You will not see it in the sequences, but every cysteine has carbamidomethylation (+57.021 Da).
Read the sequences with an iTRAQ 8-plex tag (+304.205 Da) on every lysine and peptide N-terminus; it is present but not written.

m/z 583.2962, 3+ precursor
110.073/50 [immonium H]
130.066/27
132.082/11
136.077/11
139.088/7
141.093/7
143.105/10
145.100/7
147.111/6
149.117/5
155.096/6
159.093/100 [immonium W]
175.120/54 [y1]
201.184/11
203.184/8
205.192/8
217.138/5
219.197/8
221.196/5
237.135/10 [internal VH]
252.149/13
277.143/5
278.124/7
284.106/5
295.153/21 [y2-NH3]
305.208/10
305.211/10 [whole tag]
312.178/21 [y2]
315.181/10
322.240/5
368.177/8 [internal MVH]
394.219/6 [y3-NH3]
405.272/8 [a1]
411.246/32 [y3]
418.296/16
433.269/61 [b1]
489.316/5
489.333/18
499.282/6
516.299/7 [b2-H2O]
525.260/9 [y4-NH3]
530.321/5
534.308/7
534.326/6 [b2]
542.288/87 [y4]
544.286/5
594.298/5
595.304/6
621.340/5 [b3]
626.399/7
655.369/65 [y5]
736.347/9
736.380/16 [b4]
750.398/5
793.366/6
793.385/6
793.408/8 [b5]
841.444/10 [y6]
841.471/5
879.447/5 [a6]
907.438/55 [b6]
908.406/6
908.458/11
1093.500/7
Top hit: QTSDGNWLMVHR
Posterior probability: 99%
PTMs: only the fixed ones; Chemical formula: C68[13C]7H118N23[15N]O22S; Theoretical neutral mass: 1746.8778 Da; Precursor mass error: -6.3 ppm; Source protein: C2 domain-containing protein (CPNE3, A0ABI7XRD3)

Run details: The sample material stems from Felis catus. Recorded for this sample: time: 7 days post-infection. The peptides result from digestion with trypsin. Analysis was carried out on TripleTOF 5600.